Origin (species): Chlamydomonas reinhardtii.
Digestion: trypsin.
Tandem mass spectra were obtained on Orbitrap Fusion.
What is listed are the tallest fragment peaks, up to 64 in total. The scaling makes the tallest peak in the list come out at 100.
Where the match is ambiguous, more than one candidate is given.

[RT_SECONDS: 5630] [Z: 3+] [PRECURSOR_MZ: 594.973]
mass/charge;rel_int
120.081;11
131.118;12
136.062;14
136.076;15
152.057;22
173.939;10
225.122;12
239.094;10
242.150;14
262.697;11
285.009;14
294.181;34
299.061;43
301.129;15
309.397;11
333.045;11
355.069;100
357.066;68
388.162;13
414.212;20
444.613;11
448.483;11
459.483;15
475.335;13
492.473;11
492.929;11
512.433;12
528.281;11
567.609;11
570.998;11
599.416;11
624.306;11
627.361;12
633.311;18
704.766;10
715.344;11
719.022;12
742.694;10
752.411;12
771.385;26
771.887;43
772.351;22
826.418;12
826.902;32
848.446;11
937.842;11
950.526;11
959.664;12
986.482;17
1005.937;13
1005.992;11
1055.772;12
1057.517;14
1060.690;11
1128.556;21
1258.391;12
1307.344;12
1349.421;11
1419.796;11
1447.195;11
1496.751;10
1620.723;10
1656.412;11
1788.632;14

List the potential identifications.
LQLYHAATLEDYAFK
Reliability: high
Competing matches: none in contention

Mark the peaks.
120.081 immonium F, 136.076 immonium Y, 225.122 b2-NH3, 242.150 b2, 294.181 y2, 414.212 int LYH, 528.281 y4, 624.306 y11-H2O++, 633.311 y11++, 771.385 y13++, 771.887 y13++ M+1, 772.351 y6, 826.902 y14-NH3++, 986.482 y8, 1057.517 y9, 1128.556 y10

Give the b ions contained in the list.
b2.